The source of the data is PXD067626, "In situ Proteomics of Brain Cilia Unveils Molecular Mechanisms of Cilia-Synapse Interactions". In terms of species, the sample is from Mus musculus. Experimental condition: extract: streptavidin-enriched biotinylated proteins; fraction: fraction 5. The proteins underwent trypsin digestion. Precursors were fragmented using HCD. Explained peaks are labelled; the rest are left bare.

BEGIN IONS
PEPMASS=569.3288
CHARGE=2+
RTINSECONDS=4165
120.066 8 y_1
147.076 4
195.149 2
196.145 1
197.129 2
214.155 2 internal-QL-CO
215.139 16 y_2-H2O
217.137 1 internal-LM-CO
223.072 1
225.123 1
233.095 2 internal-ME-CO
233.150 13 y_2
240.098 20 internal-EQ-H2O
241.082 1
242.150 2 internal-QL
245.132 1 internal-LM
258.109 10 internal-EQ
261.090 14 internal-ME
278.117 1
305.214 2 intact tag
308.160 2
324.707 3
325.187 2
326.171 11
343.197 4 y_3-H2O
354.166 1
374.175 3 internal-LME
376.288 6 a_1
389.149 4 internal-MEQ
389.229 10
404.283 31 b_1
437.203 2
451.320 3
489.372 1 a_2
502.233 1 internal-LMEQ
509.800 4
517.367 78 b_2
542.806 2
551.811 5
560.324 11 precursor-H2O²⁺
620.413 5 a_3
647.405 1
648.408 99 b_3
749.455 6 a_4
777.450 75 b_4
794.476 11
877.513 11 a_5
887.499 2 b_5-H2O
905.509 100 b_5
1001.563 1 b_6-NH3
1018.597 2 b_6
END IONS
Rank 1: (+304.21)-VLMEQLT
Estimated confidence: 75%
Next best: (+304.21)-VLMEQIT [25%]
Precursor neutral mass: 1136.643 Da